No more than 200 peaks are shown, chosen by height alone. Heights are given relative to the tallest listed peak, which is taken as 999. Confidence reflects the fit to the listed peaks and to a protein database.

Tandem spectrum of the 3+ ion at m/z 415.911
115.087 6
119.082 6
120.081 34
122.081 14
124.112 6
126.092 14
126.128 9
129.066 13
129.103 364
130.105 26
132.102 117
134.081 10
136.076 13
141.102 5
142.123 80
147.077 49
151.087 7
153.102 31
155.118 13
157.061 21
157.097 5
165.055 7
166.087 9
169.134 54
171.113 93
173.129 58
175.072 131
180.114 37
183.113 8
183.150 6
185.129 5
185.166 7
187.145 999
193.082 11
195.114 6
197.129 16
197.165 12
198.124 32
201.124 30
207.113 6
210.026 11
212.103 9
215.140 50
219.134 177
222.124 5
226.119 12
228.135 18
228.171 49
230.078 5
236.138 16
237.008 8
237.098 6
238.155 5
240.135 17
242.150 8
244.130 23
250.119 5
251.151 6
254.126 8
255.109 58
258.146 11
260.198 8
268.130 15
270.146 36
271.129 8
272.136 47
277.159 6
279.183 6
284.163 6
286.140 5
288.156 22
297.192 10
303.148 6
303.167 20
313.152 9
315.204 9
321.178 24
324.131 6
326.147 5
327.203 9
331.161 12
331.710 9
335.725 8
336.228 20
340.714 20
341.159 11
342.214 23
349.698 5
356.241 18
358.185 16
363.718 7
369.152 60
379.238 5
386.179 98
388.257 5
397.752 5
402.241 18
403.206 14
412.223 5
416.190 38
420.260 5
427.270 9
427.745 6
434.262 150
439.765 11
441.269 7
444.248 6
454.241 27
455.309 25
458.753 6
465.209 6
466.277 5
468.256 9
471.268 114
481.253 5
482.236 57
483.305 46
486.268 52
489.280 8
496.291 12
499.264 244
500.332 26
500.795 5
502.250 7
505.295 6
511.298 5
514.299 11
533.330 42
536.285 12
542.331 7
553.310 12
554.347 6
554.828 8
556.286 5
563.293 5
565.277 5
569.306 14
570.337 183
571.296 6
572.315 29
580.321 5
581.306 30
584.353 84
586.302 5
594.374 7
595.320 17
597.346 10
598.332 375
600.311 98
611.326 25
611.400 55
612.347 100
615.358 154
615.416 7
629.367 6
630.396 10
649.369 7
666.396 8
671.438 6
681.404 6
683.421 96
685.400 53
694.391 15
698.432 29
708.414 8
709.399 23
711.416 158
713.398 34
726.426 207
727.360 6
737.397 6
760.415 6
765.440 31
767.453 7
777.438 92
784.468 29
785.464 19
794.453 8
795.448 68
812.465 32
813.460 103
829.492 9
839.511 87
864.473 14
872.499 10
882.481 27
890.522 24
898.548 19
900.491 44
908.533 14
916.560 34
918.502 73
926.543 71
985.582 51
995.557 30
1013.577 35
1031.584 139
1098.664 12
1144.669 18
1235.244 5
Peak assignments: y1+ = 132.102 | y2+ = 219.134 | y4+ = 434.262 | y5+ = 533.330 | y8+ = 916.560 | y9+ = 1031.584 | y10+ = 1144.669 | b2+ = 215.140 | b4+ = 486.268 | b5+ = 600.311 | b6+ = 713.398 | b7+ = 812.465 | b9++ = 514.299 | y2-H2O+ = 201.124 | y3-H2O+ = 288.156 | y8-H2O+ = 898.548 | y9-H2O+ = 1013.577 | b2-H2O+ = 197.129 | b4-H2O+ = 468.256 | b7-H2O+ = 794.453 | b9-H2O++ = 505.295 | a2+ = 187.145 | a5+ = 572.315 | a6+ = 685.400 | a7+ = 784.468 | int(VKS-H2O) = 297.192 | int(KSS) = 303.167 | int(VKS) = 315.204 | int(NLV) = 327.203 | int(DRN) = 386.179 | int(RNLV) = 483.305 | int(IDRN) = 499.264
First choice: TIDRNLVKSSL (confident, 99%)
Mods: none
Formula: C53H96N16O18
Cleavages seen: 9 of 10
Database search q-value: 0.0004
Order not fixed by the main ion series: K8-S9

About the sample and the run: The origin of the sample is Caenorhabditis elegans. Experimental condition: strain: syp-4::ha(ie29); gfp::cosa-1(meIs8); genotype: HA-tagged SYP-4, GFP-tagged COSA-1; material: meiotic nuclei from germline; time: young adult (48 hours after L1); medium: peptone-enriched nematode growth medium with E. coli OP50; treatment: bait: anti-HA antibody (SYP-4::HA); extract: anti-HA immunoprecipitation, in-gel digestion. Digest: chymotrypsin.